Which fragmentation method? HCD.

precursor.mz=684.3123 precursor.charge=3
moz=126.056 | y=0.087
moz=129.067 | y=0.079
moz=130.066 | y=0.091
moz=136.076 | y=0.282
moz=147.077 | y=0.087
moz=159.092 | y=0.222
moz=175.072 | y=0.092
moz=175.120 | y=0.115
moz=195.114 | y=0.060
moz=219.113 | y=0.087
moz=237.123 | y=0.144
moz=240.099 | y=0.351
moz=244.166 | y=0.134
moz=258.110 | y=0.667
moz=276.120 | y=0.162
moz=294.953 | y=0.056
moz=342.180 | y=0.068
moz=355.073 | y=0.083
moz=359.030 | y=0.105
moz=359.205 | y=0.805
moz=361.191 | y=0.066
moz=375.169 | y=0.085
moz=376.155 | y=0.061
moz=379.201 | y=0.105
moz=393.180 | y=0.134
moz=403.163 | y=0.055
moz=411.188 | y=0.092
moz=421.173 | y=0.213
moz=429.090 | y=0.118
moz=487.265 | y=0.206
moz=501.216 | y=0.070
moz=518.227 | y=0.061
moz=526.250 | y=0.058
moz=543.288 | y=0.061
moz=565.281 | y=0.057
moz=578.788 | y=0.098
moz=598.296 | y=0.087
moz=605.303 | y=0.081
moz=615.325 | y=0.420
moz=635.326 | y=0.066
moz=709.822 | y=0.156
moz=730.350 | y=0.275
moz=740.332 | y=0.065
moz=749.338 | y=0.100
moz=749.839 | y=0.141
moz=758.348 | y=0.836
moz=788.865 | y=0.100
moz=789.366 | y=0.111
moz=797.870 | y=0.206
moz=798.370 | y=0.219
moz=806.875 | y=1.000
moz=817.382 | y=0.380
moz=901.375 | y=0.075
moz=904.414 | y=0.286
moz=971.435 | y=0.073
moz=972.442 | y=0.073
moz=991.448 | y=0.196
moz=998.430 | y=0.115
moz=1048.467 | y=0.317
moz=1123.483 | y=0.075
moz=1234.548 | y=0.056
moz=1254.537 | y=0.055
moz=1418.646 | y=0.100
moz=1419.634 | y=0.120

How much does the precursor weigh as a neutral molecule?
Taking the proton mass 1.00728 off the m/z and then multiplying by 3 gives 2049.915 Da.

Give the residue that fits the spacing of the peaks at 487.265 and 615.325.
For a gap of 128.060, the match is glutamine (Q), with residue mass 128.059.

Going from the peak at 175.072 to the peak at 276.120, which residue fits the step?
That is a gap of 101.048, so it matches threonine (T) (residue mass 101.048).

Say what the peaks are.
175.120 = y1 +R, 359.205 = y3 +PS, 487.265 = y4 +Q, 615.325 = y5 +Q, 904.414 = y8 +SSD, 991.448 = y9 +S, 1048.467 = y10 +G, 1418.646 = y13 +PSW, 709.822 = y13 2+, 758.348 = y14 2+ +P, 806.875 = y15 2+ +P, 175.072 = b2 +SS, 276.120 = b3 +T, 730.350 = b7, 817.382 = b8 +S, 1234.548 = b12, 342.180 = y3-NH3, 598.296 = y5-NH3, 749.338 = y14-H2O 2+, 749.839 = y14-NH3 2+, 797.870 = y15-H2O 2+, 798.370 = y15-NH3 2+, 258.110 = b3-H2O, 421.173 = b4-H2O, 518.227 = b5-H2O, 147.077 = a2, 195.114 = int PP, 379.201 = int PPPS, 565.281 = int PPPSW, 136.076 = immonium Y, 159.092 = immonium W

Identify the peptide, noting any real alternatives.
- SSTYPPPSWGSSSDQQPSR [almost certain]

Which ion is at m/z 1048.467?
Identity of m/z 1048.467: y10 - the last 10 residues (GSSSDQQPSR), charge 1+.

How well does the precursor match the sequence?
The calculated m/z comes out at 684.3082, for an error of +6.0 ppm.